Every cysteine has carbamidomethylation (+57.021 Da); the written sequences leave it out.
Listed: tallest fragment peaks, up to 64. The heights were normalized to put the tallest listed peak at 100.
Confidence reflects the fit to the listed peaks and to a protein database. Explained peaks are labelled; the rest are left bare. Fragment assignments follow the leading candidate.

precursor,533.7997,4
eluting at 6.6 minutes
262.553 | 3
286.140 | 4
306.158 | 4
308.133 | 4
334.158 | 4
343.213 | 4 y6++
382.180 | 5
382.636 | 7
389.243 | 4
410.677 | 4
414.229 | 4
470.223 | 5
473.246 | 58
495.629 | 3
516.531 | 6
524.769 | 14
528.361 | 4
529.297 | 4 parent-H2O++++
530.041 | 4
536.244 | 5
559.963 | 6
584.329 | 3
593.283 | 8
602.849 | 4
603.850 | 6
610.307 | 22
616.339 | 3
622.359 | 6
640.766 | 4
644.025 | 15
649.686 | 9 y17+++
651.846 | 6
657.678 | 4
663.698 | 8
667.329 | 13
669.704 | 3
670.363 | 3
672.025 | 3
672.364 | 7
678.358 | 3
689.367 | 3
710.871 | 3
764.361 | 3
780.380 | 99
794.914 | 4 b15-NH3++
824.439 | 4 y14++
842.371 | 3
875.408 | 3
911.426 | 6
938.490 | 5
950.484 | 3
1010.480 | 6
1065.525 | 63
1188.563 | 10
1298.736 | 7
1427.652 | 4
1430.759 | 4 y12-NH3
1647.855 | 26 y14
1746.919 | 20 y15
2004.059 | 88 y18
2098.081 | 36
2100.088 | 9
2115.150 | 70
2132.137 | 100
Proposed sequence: KGTVVAEKDRPHEGTRPVR
Assignment confidence: 90%
Alternative assignments: none close
Molecular formula: C90H154N32O28
Precursor mass error: +4.1 ppm
Cleavages seen: 5 of 18
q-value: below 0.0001
Organism: Homo sapiens
Observed mass: 2131.170 Da
Stretches of unproven order: T3-V4, A6-E13, G14-R19

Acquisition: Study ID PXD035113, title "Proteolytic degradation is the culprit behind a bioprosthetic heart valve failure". organism=Homo sapiens. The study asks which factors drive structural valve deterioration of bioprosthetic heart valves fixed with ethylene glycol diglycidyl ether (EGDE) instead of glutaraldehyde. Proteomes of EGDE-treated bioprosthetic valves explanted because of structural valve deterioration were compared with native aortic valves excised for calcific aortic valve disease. The protease here was trypsin. Instrument: maXis.